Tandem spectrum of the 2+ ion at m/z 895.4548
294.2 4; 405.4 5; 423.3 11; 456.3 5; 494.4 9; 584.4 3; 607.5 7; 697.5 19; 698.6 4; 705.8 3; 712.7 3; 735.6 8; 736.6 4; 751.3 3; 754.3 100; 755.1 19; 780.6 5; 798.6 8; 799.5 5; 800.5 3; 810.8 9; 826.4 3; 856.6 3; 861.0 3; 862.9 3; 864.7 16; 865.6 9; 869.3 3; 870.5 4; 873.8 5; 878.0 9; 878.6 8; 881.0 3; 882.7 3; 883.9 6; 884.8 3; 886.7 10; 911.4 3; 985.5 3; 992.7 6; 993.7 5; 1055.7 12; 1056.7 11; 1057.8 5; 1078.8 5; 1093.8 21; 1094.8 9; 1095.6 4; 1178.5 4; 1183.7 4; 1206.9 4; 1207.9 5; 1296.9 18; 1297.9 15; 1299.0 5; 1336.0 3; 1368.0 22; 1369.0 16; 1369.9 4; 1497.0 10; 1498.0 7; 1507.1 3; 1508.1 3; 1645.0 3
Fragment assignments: y3 423.3, y4 494.4, y5 607.5, y6 735.6, y7 864.7, y8 992.7, y9 1093.8, y10 1206.9, b5 456.3, b6 584.4, b7 697.5, b8 798.6, b10 1055.7, b11 1183.7, b12 1296.9, b13 1368.0, b14 1497.0, y3-H2O 405.4, b8-H2O 780.6, precursor-H2O++ 886.7, b7 M+1 698.6, y6 M+1 736.6, b8 M+1 799.5, y7 M+1 865.6, y8 M+1 993.7, y9 M+1 1094.8, b12 M+1 1297.9, b13 M+1 1369.0, b14 M+1 1498.0
Plausible peptides: {"(ac)-AAAAEQLTQEQLAEFK": 0.99}
Modifications: acetylation on the N-terminus | Chemical formula: C78H124N20O28 | Monoisotopic mass: 1788.8894 Da | Mass error: +3.2 ppm | Bonds covered: 10 of 15 | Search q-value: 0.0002 | Source protein: EF-hand domain-containing protein (SELMODRAFT_157693, D8SNH6) | Order not shown by the fragments: A1-E5, F15-K16

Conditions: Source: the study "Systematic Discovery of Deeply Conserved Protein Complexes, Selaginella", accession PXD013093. The sample is from Selaginella moellendorffii. Experimental condition: run type: fraction series; material: green tissue; extract: native protein extract, size exclusion chromatography; fraction: SEC fraction 12. Digestion enzyme: trypsin. Measurements were performed with Orbitrap Fusion Lumos as the instrument. Expect fragment mass errors of up to 0.5 m/z.